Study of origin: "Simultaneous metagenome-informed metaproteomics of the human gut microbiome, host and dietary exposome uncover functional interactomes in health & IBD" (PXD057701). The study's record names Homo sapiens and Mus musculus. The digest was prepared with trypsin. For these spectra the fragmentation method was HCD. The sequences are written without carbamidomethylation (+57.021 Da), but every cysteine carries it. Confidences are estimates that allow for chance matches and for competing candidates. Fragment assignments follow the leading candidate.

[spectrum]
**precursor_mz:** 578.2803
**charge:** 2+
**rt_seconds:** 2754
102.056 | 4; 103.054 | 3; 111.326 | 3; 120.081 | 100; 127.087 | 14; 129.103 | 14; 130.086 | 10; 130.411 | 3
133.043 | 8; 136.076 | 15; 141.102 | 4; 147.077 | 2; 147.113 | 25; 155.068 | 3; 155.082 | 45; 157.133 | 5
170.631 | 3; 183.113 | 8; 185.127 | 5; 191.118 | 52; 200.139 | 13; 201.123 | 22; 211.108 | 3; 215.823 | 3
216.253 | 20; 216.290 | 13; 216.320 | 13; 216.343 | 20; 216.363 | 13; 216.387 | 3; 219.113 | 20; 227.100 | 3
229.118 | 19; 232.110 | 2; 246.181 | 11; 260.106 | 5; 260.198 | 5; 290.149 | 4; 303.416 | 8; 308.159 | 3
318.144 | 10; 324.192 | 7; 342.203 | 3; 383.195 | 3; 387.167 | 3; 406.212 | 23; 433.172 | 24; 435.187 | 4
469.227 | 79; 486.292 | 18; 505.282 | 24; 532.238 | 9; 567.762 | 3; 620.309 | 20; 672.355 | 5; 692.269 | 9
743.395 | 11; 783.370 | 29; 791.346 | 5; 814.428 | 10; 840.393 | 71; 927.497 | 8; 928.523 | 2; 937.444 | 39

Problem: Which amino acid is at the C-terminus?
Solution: K, that is, lysine.

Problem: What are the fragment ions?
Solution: 147.11 -> y(1) +K, 246.18 -> y(2) +V, 406.21 -> y(3) +C, 505.28 -> y(4) +V, 620.31 -> y(5) +D, 783.37 -> y(6) +Y, 840.39 -> y(7) +G, 937.44 -> y(8) +P, 469.23 -> y(8)++, 219.11 -> b(2) +FA, 129.10 -> y(1)-H2O, 130.09 -> y(1)-NH3, 191.12 -> a(2), 127.09 -> internal PG-CO, 155.08 -> internal PG, 232.11 -> internal VC-CO, 260.11 -> internal VC, 318.14 -> internal PGY, 433.17 -> internal PGYD, 435.19 -> internal GYDV, 532.24 -> internal PGYDV, 692.27 -> internal PGYDVC, 120.08 -> imm F, 133.04 -> imm C(cam), 136.08 -> imm Y

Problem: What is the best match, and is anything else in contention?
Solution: FAPGYDVCVK [0.99]

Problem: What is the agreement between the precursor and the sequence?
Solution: m/z calculated: 578.2788. Resulting error: +2.6 ppm.

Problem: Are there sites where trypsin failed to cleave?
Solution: Count: 0.